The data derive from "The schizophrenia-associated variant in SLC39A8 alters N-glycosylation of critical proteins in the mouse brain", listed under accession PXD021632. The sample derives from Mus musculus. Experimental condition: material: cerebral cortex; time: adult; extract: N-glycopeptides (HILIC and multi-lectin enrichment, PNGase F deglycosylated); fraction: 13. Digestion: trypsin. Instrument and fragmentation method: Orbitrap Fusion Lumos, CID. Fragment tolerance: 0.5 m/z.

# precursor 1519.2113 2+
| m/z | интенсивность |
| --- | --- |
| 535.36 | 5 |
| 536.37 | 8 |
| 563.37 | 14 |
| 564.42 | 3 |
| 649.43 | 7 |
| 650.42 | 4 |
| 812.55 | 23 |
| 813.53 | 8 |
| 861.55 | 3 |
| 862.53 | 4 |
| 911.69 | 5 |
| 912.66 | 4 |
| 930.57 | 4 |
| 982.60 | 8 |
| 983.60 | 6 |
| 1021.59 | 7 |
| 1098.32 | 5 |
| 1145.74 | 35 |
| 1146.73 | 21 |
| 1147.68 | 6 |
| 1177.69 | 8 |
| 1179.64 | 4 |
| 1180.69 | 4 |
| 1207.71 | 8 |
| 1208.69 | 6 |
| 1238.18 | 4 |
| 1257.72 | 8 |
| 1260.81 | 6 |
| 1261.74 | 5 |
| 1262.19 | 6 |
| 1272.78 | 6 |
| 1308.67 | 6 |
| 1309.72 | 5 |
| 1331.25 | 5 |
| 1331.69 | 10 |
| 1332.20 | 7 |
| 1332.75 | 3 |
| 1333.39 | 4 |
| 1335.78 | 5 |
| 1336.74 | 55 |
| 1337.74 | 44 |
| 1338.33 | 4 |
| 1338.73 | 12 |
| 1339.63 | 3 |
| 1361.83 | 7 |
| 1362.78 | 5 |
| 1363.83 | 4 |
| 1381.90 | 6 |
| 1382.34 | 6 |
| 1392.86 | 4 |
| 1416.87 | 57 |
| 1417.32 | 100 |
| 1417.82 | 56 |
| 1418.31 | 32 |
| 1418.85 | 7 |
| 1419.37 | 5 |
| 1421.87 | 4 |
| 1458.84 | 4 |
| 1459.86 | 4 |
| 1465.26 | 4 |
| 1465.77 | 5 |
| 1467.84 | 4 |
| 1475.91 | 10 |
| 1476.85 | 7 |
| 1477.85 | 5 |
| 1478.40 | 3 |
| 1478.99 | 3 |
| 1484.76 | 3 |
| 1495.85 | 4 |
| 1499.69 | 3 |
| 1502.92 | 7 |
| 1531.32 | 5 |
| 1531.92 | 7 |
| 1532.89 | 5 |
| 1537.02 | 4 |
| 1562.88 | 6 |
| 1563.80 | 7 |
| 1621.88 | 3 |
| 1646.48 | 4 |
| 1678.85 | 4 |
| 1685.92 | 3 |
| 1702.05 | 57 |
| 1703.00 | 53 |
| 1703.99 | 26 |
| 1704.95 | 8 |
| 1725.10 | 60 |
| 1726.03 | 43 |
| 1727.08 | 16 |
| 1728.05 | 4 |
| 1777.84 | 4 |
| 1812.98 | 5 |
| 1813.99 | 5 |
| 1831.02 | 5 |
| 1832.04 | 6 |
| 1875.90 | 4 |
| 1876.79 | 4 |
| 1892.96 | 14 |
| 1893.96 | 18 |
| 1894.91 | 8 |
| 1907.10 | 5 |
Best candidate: (tmt)-FWPSNC(cam)WEPENTDYAVYLC(cam)K(tmt)
Reliability: high, 99%
Mods: a TMT 6/10/11-plex tag on the N-terminus, carbamidomethylation on C6, carbamidomethylation on C19 and a TMT 6/10/11-plex tag on K20; Elemental formula: C134[13C]8H199N29[15N]2O39S2; Precursor mass error: -3.7 ppm; Bond coverage: 15 of 19; Protein match: Regulator of G-protein signaling 7 (Rgs7, O54829); Organism: Mus musculus; Measured neutral mass: 3036.408 Da; Peptide ends: one end was not made by the enzyme; Residues the ladder does not order: P3-N5, P9-E10, C19-K20
What each peak is:
536.37	y2
649.43	y3
812.55	y4
911.69	y5
982.60	y6
1145.74	y7
1260.81	y8
1361.83	y9
1475.91	y10
1702.05	y12
1831.02	y13
1238.18	y18^2
1331.25	y19^2
563.37	b2
861.55	b5
1021.59	b6
1207.71	b7
1336.74	b8
1562.88	b10
1777.84	b12
1892.96	b13
1458.84	y10-NH3
1812.98	y13-H2O
1416.87	b9-NH3
1875.90	b13-NH3
535.36	a2
1179.64	a7
1308.67	a8
564.42	b2 isotope
650.42	y3 isotope
813.53	y4 isotope
983.60	y6 isotope
1146.73	y7 isotope
1208.69	b7 isotope
1261.74	y8 isotope
1337.74	b8 isotope
1362.78	y9 isotope
1459.86	y10-NH3 isotope
1476.85	y10 isotope
1703.00	y12 isotope
1832.04	y13 isotope
1876.79	b13-NH3 isotope
1893.96	b13 isotope